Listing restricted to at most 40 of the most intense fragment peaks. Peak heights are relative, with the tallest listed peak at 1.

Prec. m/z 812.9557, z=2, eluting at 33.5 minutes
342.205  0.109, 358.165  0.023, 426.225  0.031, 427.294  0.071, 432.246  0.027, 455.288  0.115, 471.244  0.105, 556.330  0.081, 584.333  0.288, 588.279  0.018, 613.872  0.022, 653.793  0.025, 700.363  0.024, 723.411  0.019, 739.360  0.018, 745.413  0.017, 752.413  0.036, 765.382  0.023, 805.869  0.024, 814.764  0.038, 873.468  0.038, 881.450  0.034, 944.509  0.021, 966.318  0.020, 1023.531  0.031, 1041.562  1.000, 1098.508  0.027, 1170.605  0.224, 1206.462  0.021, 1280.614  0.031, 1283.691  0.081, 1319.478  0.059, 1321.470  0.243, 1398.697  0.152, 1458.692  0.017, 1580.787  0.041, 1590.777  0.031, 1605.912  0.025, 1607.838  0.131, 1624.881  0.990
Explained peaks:
y4	432.246
y7 +EAL	745.413
y8 +Q	873.468
y9 +A	944.509
y10 +P	1041.562
y11 +E	1170.605
y12 +I	1283.691
b3 +LLD	342.205
b4 +I	455.288
b5 +E	584.333
b7 +PA	752.413
a4	427.294
precursor	1624.881
int. DIE	358.165
int. LDIE	471.244
ID: LLDIEPAQEALEGVK [probable, 90%]
Modifications: none; Chemical formula: C72H121N17O25; Monoisotopic mass: 1623.8720 Da; Mass error: +15.3 ppm; Explained intensity: 73%; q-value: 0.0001; Species: Phytophthora nicotianae; Neutral mass: 1623.897 Da

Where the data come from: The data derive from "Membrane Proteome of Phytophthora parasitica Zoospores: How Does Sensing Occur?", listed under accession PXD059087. Organism: Phytophthora nicotianae. The sample: material: zoospore flagella membrane fraction; time: zoospore stage; medium: V8 liquid medium, then 2% water agar for 7 days, zoospores released in water; extract: membrane-enriched (Mem-PER), SDS-PAGE gel band in-gel tryptic digest. Enzymatic digestion was performed using trypsin. Source instrument: timsTOF Pro.